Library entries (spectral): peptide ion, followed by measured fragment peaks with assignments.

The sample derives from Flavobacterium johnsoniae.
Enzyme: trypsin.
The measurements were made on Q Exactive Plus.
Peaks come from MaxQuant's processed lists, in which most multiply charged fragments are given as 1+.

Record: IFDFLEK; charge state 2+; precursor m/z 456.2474
BEGIN PEAKS
70.07	6
71.09	3
72.08	4
84.08	6 = K-NH3 immonium
86.10	100 = L/I immonium
97.75	5
120.08	28 = F immonium
129.10	19 = y1-H2O
130.09	3 = y1-NH3
144.79	3
147.13	3
184.14	9
195.10	3
210.24	3
212.14	9
223.11	3
233.17	20 = a2
240.13	8
258.14	8 = y2-H2O
261.16	3 = b2
263.10	8 = int. FD
276.16	10 = y2
294.35	3
302.10	3
323.17	10
341.18	6
369.22	6
376.19	6 = b3
410.17	10 = int. FDF
437.88	8
438.95	11
472.29	28
536.31	8 = y4
571.35	6
644.89	3
651.33	18 = y5
672.40	9
737.43	5
755.43	4
798.40	22 = y6
END PEAKS
Confidence in the match: very strong

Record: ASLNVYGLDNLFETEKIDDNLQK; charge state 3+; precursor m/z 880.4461
BEGIN PEAKS
186.12	11
228.13	22 = int. LN
253.09	55
254.15	15 = b3-H2O
310.17	16
386.20	17 = b4
416.12	50
440.25	13
485.27	19 = b5
502.30	14 = y4
515.19	42
617.32	17 = y5
628.27	27
676.33	12
732.36	12 = y6
741.36	21
845.43	12 = y7
870.40	26
871.39	30
1008.44	19
1017.47	30
1045.49	13
1109.49	33
1199.57	19
1203.62	18 = y10
1215.60	13
1279.60	22
1332.65	22 = y11
1350.63	15
1479.73	30 = y12
1522.71	12
1706.85	24 = y14
1821.88	21 = y15
1991.99	78 = y17
2138.03	14 = b19
2155.05	100 = y18
2254.13	21 = y19
2368.15	17 = y20
2575.25	11
2639.25	22
END PEAKS
Confidence in the match: very strong

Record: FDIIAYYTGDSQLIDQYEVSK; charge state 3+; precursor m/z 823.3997
BEGIN PEAKS
187.07	10
199.18	13
211.14	10
216.10	10 = int. SQ
234.14	27 = y2
235.11	8 = a2
244.09	11 = int. DQ
263.10	21 = b2
293.11	6 = int. YE
299.14	7
316.11	8
327.13	5
333.21	18 = y3
334.14	8
348.19	11 = a3
376.19	49 = b3
413.24	5 = int. DIIA
437.17	8 = int. YTGD
447.23	14
461.28	7 = a4
462.26	18 = y4
489.19	5
489.27	7 = b4
536.20	12 = int. DQYE
560.31	7 = b5
610.28	9
625.32	20 = y5
723.37	11 = b6
736.35	8 = y6-NH3
753.38	19 = y6
772.65	5
868.41	100 = y7
911.40	9
981.49	72 = y8
1055.46	5
1094.57	37 = y9
1111.51	7
1274.56	9
1481.72	5 = y13
1583.77	8 = b14-NH3
END PEAKS
Confidence in the match: very strong